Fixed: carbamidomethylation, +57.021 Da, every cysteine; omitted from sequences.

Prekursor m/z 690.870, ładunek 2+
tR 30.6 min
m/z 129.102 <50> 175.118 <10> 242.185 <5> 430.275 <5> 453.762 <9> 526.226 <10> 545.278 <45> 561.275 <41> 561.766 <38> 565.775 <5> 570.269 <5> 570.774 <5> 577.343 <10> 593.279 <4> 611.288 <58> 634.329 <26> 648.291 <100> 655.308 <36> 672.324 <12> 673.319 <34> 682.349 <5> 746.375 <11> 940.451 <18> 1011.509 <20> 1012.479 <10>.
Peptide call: LKQAGHSNDALAR - very high
Formula: C57H97N21O19; Backbone bonds with an ion: 6 of 12; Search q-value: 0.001; Taxon: Pseudomonas putida; Stretches of unproven order: Q3-A4, G5-H6, S7-D9, A10-A12
Peak identities: y1 at 175.12; b2 at 242.19; y4 at 430.28; y11-H2O 2+ at 561.28; y11-NH3 2+ at 561.77; y12 2+ at 634.33; precursor-NH3 2+ at 682.35; y7 at 746.38; y9 at 940.45

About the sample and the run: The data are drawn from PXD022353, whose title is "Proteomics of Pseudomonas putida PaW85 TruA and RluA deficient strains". The sample was obtained from Pseudomonas putida KT2440. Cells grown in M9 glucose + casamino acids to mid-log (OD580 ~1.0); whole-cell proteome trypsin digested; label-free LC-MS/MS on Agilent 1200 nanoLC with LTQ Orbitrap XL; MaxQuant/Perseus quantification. Recorded for this sample: strain: PaW85 (KT2440 isogenic); material: whole cells; genotype: wild type; medium: M9 glucose + casamino acids; time: mid-log phase. Enzyme: trypsin. Instrument: LTQ Orbitrap XL.